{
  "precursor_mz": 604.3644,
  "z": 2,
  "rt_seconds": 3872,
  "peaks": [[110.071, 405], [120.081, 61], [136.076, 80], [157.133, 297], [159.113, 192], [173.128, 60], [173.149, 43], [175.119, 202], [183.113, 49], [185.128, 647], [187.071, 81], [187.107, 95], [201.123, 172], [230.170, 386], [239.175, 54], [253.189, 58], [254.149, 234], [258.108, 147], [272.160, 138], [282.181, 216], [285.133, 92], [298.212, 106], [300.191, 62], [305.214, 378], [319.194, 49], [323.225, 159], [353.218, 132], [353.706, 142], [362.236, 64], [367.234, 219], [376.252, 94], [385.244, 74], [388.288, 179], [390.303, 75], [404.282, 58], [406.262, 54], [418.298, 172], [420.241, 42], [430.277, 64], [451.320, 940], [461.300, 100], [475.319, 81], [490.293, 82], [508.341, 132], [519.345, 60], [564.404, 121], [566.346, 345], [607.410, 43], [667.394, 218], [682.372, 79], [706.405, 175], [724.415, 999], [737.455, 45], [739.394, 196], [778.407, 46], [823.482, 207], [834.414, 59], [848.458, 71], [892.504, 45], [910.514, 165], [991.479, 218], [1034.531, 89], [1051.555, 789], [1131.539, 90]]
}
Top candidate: LALSVGTDK[+304.2071]
Certainty: almost certain, 99%
Elemental formula: C47[13C]7H95N11[15N]2O17 | Theoretical neutral mass: 1206.7144 Da | Precursor mass error: -0.2 ppm | Intensity explained: 57% | Backbone bonds with an ion: 7 of 8 | Source protein: p21-activated protein kinase-interacting protein 1 (Pak1ip1, Q9DCE5) | Location: 137-145 | Organism: Mus musculus | Precursor neutral mass: 1206.714 Da
Assigned peaks:
157.133: a2
159.113: SV-CO internal
173.128: LS-CO internal
183.113: LS-H2O internal
185.128: b2
187.107: SV internal
201.123: LS internal
254.149: ALS-H2O internal
272.160: ALS internal
282.181: LSV-H2O internal
298.212: b3
300.191: LSV internal
305.214: cleaved tag
353.706: y4-H2O^2
367.234: b4-H2O
385.244: b4
451.320: y1
566.346: y2
667.394: y3
706.405: y4-H2O
724.415: y4
739.394: b8-H2O
823.482: y5
892.504: y6-H2O
910.514: y6

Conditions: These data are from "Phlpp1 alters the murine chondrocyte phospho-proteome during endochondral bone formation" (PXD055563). The sample analysed here came from Mus musculus. The sample: material: chondrocytes; extract: total protein (unenriched); fraction: 03. For digestion, trypsin was used. The measurements were made on Orbitrap Fusion Lumos.